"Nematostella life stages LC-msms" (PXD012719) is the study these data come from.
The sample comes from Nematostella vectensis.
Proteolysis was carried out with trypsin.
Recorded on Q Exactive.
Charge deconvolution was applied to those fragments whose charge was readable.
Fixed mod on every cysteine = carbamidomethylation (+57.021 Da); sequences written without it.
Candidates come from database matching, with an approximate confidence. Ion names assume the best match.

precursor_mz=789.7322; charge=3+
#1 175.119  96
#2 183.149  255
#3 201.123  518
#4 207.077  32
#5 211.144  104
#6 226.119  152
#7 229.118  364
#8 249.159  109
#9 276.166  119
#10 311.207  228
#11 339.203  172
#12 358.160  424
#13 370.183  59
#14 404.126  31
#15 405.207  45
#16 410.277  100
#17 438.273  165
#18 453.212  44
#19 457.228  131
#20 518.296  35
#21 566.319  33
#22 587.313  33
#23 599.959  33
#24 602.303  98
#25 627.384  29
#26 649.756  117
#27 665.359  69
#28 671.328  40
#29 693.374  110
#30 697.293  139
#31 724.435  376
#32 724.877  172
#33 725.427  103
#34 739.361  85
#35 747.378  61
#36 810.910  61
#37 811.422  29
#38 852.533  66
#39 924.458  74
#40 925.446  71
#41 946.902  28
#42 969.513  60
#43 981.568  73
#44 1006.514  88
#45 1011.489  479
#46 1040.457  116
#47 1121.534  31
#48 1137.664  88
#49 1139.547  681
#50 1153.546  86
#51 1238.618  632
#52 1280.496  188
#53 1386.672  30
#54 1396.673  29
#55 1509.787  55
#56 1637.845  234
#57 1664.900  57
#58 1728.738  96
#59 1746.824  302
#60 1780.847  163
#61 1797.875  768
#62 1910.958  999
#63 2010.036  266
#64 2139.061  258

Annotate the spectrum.
175.12 y1 +R | 627.38 y5 | 724.44 y6 +P | 852.53 y7 +K | 981.57 y8 +E | 1137.66 y10 +GV | 1509.79 y13 +DQE | 1637.85 y14 +Q | 1797.88 y15 +C | 1910.96 y16 +L | 2010.04 y17 +V | 2139.06 y18 +E | 229.12 b2 +DI | 358.16 b3 +E | 457.23 b4 +V | 810.91 y14-NH3^2 | 1780.85 y15-NH3 | 201.12 a2 | 183.15 int(PI-CO) | 211.14 int(PI) | 404.13 int(CQD)

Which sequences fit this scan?
- DIEVLCQDQEGVEKPPIIER: high, 99%

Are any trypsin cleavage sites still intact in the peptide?
Zero.

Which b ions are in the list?
b2, b3 and b4.

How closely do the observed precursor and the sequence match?
The deviation from the calculated m/z of 789.7335 is -1.7 ppm.